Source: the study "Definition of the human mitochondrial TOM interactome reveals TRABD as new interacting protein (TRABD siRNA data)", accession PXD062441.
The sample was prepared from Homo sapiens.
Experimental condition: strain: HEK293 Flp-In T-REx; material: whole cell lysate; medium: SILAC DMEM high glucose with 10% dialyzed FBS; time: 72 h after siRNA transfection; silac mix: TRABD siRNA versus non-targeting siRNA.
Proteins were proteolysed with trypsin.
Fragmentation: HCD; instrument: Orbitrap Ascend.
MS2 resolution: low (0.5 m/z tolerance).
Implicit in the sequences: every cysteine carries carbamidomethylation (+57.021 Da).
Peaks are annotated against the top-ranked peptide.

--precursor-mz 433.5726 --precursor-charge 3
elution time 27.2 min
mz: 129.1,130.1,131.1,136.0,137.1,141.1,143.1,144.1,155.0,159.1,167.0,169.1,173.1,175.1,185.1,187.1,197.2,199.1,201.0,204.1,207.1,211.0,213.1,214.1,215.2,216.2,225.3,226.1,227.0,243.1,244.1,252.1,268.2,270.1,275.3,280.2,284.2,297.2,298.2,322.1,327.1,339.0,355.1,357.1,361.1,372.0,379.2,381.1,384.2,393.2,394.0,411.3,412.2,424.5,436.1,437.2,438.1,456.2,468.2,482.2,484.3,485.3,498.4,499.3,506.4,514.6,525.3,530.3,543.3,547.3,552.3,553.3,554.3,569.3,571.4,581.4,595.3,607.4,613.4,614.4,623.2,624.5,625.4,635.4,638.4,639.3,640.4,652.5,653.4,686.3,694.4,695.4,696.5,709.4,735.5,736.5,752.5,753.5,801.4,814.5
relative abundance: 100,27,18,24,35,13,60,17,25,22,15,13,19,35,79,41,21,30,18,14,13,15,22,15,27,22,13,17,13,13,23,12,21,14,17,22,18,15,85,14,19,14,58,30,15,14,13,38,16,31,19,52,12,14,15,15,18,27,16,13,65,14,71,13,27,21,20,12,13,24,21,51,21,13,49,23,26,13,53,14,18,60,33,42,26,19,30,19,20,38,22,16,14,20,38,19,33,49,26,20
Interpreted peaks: 129.1: a_2; 175.1: y_1; 372.0: b_5; 484.3: y_4; 485.3: y_4 13C; 543.3: y_11++; 613.4: y_5; 614.4: y_5 13C; 686.3: b_9
Suggested sequence: VGGTGGAVSELVPR (possible, 55%) / none of these (possible, 45%)
Measured neutral mass: 1297.696 Da